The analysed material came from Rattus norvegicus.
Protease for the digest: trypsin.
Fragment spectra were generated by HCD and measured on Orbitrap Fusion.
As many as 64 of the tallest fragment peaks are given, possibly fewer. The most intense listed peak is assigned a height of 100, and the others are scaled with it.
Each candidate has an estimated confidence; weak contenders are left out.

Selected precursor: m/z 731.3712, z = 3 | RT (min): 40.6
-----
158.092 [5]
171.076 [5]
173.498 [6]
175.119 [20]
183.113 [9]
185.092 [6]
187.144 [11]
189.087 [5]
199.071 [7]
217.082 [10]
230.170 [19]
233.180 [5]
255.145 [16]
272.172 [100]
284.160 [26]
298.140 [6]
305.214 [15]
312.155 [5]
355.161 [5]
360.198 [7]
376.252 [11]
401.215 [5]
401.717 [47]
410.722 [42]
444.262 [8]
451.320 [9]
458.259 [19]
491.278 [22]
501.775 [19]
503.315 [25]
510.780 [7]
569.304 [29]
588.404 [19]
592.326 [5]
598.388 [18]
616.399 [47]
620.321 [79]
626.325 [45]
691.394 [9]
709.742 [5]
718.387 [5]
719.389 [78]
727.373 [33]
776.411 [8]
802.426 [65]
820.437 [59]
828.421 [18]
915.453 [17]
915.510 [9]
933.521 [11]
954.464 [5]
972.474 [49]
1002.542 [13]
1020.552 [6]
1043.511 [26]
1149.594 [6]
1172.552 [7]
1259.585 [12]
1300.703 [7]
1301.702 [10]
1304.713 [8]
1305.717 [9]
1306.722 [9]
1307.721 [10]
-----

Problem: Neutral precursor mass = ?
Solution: 2191.092 Da, which is the difference m/z − 1.00728 multiplied by 3.

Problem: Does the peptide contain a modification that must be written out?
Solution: Yes. Reportable: a TMTpro tag on the N-terminus.

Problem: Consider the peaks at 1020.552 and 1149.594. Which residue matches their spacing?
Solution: Gap of 129.042 observed, consistent with residue mass 129.043 for glutamate (E).

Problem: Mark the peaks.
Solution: 175.119 y1 +R; 272.172 y2 +P; 401.215 y3 +E; 569.304 y5 +PA; 626.325 y6 +G; 727.373 y7 +T; 828.421 y8 +T; 915.453 y9 +S; 972.474 y10 +G; 1043.511 y11 +A; 1172.552 y12 +E; 1259.585 y13 +S; 376.252 b1 +[TMTpro]-A; 491.278 b2 +D; 620.321 b3 +E; 719.389 b4 +V; 820.437 b5 +T; 933.521 b6 +L; 1020.552 b7 +S; 1149.594 b8 +E; 158.092 y1-NH3; 255.145 y2-NH3; 954.464 y10-H2O; 802.426 b5-H2O; 915.510 b6-H2O; 1002.542 b7-H2O; 592.326 a3; 691.394 a4; 171.076 int(ST-H2O); 189.087 int(ST); 199.071 int(SE-H2O); 217.082 int(SE); 298.140 int(PAE); 355.161 int(GPAE); 305.214 intact tag

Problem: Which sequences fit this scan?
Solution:
* [TMTpro]-ADEVTLSEAGSTTGPAEPR	0.99

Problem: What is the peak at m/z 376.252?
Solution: The m/z 376.252 peak is b1, meaning the first residue (A), charge 1+.

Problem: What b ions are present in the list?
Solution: b1, b2, b3, b4, b5, b6, b7 and b8.